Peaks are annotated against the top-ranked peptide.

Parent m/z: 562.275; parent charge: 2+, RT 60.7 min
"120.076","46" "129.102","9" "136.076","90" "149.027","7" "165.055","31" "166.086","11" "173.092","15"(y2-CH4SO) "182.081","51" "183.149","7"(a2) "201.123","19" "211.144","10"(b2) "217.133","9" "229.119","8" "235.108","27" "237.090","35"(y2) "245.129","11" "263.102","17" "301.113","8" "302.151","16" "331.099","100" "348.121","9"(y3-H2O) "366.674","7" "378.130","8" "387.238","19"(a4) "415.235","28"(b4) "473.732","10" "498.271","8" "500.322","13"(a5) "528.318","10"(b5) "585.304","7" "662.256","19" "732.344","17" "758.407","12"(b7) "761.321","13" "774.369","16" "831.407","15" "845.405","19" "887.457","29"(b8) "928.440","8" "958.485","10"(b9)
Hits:
1. IPFGITEEAM[Oxidation] [99%]
PTMs: oxidation on M10; Monoisotopic mass: 1122.5267 Da; Explained intensity: 24%; Bonds covered: 6 of 9; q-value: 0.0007; From protein: Splicing factor U2AF 65 kDa subunit (U2AF2, P26368); Taxon: Homo sapiens; Measured neutral mass: 1122.535 Da; Order not shown by the fragments: I1-P2, F3-G4, T6-E7

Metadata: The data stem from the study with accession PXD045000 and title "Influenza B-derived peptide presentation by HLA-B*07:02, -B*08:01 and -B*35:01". Organism: Homo sapiens. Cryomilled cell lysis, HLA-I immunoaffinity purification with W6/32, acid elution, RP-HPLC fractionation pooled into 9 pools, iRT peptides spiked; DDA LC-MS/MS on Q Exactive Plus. Recorded for this sample: strain: C1R.B*35:01; material: B-lymphoblastoid cells; genotype: transfected with HLA-B*35:01; treatment: uninfected; extract: HLA class I peptides immunopurified with W6/32 antibody; fraction: pool 6. Data were acquired on peptides that had not been treated with a protease.